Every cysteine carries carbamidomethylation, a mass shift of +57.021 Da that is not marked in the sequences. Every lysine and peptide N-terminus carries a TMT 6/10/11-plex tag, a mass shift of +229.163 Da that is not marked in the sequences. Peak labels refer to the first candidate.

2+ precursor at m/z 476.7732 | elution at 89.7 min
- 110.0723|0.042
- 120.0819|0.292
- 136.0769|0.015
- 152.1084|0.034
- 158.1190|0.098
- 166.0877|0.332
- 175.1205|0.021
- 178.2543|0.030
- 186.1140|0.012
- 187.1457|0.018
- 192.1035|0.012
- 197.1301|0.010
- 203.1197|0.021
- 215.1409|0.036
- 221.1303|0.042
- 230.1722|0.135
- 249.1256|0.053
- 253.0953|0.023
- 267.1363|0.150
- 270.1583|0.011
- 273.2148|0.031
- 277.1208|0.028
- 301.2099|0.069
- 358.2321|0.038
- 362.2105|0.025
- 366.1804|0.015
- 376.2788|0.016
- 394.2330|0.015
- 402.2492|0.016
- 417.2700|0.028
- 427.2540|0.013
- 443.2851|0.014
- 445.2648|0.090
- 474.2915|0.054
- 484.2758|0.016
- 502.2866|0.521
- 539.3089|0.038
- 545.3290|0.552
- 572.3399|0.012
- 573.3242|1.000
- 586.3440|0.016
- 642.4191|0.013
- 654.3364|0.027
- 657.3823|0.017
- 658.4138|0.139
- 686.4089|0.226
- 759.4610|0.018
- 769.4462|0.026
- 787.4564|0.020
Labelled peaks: 166.0877 y1 | 267.1363 y2 | 301.2099 b1 | 358.2321 b2 | 445.2648 b3 | 502.2866 b4 | 573.3242 b5 | 686.4089 b6 | 787.4564 b7 | 249.1256 y2-H2O | 362.2105 y3-H2O | 427.2540 b3-H2O | 484.2758 b4-H2O | 769.4462 b7-H2O | 273.2148 a1 | 417.2700 a3 | 474.2915 a4 | 545.3290 a5 | 658.4138 a6 | 759.4610 a7 | 187.1457 LT-CO internal | 197.1301 LT-H2O internal | 215.1409 LT internal | 120.0819 imm. F | 230.1722 intact tag
Ranking:
  AGSGALTF, probability 0.99
Molecular formula: C40[13C]4H70N9[15N]O13
Precursor mass error: +9.4 ppm
Share of listed intensity explained: 87%
Backbone bonds with an ion: 7 of 7
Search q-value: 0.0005
Source protein: Glutamate-1-semialdehyde 2,1-aminomutase (hemL, B8G2L6)
Location: 157-164
Neutral mass: 951.532 Da
Peptide ends: one end was not made by the enzyme
Order not shown by the fragments: none

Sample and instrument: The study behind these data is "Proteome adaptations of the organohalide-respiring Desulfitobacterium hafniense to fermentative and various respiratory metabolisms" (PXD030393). Origin (species): Desulfitobacterium hafniense DCB-2. Sample conditions: strain: DCB-2; material: cells; extract: OFF-Gel peptide fraction; fraction: 04. The digest was prepared with trypsin. Mass spectrometer Orbitrap Fusion Lumos, fragmentation HCD.